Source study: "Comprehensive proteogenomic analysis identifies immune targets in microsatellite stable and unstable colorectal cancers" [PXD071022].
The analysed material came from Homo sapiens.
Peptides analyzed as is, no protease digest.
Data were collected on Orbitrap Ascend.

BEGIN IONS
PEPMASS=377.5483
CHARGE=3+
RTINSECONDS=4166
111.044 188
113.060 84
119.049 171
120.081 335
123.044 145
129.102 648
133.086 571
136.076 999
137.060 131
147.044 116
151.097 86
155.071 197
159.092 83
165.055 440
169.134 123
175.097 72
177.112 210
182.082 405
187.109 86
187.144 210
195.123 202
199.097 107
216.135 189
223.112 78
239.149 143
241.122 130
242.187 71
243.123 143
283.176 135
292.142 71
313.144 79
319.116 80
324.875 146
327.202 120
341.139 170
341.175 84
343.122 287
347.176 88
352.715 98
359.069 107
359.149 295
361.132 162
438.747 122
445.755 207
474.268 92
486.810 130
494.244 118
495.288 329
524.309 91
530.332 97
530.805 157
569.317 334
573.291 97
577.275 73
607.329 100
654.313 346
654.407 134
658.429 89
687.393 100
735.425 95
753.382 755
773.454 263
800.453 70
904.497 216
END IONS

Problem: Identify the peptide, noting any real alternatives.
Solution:
1. SKMFLKTIY	0.99

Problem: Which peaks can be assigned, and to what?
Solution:
  182.082 y1
  524.309 y4
  216.135 b2
  347.176 b3
  494.244 b4
  607.329 b5
  735.425 b6
  120.081 immonium F
  136.076 immonium Y